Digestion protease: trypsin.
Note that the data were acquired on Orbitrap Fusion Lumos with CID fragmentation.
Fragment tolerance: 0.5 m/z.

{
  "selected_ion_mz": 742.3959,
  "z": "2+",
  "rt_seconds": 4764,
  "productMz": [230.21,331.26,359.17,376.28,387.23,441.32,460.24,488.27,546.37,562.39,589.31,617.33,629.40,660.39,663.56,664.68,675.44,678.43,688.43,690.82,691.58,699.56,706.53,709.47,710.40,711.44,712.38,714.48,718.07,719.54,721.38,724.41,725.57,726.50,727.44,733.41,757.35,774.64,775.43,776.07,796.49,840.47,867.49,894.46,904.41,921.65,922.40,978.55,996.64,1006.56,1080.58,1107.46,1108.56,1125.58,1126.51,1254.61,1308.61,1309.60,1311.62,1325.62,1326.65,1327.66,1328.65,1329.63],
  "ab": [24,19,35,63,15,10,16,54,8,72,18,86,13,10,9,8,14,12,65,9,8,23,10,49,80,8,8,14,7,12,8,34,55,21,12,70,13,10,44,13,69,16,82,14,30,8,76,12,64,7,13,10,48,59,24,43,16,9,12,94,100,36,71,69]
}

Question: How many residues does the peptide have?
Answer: Length: 8 residues.

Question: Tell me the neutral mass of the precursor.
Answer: Evaluating 2 × (m/z − 1.00728) gives 1482.777 Da.

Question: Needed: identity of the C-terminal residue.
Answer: Lysine (K)

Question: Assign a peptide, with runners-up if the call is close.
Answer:
#1 (+229.16)-EEEASFWK(+229.16) (firm)

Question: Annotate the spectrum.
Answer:
331.26  a1
359.17  b1
376.28  y1
460.24  a2
488.27  b2
562.39  y2
589.31  a3
617.33  b3
660.39  a4
688.43  b4
709.47  y3
733.41  prec-H2O++
757.35  b5-H2O
775.43  b5
796.49  y4
867.49  y5
894.46  a6
904.41  b6-H2O
922.40  b6
978.55  y6-H2O
996.64  y6
1080.58  a7
1108.56  b7
1125.58  y7
1126.51  y7 isotope

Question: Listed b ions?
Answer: b1, b2, b3, b4, b5, b6 and b7.

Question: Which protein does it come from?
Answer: Uncharacterized protein C1orf198 (C1orf198, Q9H425), residues 185 to 192.